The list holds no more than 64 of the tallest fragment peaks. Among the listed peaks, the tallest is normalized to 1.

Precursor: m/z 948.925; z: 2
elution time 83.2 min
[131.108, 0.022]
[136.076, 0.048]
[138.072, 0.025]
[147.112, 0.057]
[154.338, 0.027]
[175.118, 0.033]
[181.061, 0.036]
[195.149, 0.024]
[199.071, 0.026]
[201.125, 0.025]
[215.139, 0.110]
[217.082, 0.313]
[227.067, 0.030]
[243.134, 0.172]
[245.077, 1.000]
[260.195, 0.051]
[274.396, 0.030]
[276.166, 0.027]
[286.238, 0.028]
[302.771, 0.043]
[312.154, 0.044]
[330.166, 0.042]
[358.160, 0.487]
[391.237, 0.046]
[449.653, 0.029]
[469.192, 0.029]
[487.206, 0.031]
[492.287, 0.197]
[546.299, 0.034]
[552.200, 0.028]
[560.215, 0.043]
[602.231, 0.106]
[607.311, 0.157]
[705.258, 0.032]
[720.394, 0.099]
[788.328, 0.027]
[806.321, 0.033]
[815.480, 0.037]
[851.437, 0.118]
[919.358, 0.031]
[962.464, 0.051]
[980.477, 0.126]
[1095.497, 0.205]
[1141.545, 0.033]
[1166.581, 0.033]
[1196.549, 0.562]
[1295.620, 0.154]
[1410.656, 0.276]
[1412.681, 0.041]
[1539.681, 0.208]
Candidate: DEIEDVTDEMLDTMIK, probability 0.99
Monoisotopic mass: 1895.8380 Da | From protein: Hulk, isoform F (hlk, E1JGY6) | Position in protein: 381-396 | Order not shown by the fragments: D1-E2
Interpreted peaks: 147.112 (y1), 201.125 (VT internal), 215.139 (EI-CO internal), 217.082 (a2), 227.067 (b2-H2O), 243.134 (EI internal), 245.077 (b2), 260.195 (y2), 330.166 (a3), 358.160 (b3), 391.237 (y3), 469.192 (b4-H2O), 487.206 (b4), 492.287 (y4), 602.231 (b5), 607.311 (y5), 720.394 (y6), 851.437 (y7), 962.464 (y8-H2O), 980.477 (y8), 1095.497 (y9), 1196.549 (y10), 1295.620 (y11), 1410.656 (y12), 1539.681 (y13)

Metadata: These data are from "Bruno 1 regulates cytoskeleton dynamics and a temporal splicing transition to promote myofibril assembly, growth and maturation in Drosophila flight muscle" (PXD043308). Organism(s): Drosophila melanogaster. Sample conditions: material: flight muscle. Proteolytic enzyme: trypsin. The peptide ions were fragmented by HCD; the mass spectrometer was Q Exactive HF.